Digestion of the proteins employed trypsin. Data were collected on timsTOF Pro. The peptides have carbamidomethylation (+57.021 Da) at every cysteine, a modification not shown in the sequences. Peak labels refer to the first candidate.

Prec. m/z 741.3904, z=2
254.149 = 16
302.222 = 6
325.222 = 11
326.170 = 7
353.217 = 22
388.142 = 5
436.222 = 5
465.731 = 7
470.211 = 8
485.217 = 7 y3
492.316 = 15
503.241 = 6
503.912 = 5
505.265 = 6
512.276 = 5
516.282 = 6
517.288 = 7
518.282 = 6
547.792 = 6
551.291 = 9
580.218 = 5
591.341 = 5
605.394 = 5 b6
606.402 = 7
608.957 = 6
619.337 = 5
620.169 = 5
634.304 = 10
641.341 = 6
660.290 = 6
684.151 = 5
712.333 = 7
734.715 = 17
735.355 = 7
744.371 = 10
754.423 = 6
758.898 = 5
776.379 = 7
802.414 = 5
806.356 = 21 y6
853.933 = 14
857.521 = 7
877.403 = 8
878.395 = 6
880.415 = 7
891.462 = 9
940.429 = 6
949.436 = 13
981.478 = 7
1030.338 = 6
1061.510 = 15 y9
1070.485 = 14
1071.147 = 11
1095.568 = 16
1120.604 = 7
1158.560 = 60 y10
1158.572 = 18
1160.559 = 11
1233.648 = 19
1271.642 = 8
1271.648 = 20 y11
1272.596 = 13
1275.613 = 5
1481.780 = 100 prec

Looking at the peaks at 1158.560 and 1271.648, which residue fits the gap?
Gap 113.088: leucine or isoleucine (L/I), residue mass 113.084.

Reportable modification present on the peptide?
Yes, it carries oxidation on M12.

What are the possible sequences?
#1 LPLPLAAGYTYM[Oxidation]R (confident)

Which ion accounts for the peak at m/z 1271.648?
m/z: 1271.648 | Ion: y11 | Description: the last 11 residues (LPLAAGYTYMR), charge 1+